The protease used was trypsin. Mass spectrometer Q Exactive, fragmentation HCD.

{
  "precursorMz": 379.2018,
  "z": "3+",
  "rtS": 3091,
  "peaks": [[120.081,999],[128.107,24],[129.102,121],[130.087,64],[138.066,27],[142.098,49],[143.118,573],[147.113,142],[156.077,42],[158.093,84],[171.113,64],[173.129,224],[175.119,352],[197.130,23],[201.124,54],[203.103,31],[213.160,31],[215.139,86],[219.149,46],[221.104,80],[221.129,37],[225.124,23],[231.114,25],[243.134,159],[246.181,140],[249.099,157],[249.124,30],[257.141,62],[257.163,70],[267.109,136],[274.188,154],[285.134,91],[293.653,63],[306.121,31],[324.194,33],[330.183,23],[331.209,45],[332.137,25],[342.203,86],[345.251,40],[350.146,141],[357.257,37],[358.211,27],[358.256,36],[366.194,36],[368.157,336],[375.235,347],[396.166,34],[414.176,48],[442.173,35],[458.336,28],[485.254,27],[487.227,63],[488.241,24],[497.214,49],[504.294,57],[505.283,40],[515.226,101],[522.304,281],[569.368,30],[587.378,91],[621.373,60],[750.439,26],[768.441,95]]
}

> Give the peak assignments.
immonium F at 120.081 | y(1)-NH3 at 158.093 | internal TV-CO at 173.129 | y(1) at 175.119 | internal TV at 201.124 | a(2) at 203.103 | internal FT-CO at 221.129 | internal FT-H2O at 231.114 | internal EH-H2O at 249.099 | internal FT at 249.124 | internal HF-CO at 257.141 | y(2)-NH3 at 257.163 | internal EH at 267.109 | y(2) at 274.188 | internal HF at 285.134 | b(3)-H2O at 350.146 | y(3)-NH3 at 358.211 | b(3) at 368.157 | y(3) at 375.235 | internal EHF-H2O at 396.166 | internal EHF at 414.176 | a(4) at 487.227 | b(4)-H2O at 497.214 | y(4)-H2O at 504.294 | y(4)-NH3 at 505.283 | b(4) at 515.226 | y(4) at 522.304 | y(5) at 621.373 | y(6) at 768.441

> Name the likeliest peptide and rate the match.
TEHFVFTVR - 99%

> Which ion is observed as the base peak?
That peak, m/z 120.081, is immonium F: the immonium ion of phenylalanine.

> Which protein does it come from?
phosphoenolpyruvate mutase (TDE_1413, Q73MU4), residues 239 to 247.

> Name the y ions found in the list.
y1, y2, y3, y4, y5 and y6.

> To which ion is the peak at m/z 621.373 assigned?
Peak m/z 621.373 -> y(5): the last 5 residues (VFTVR), charge 1+.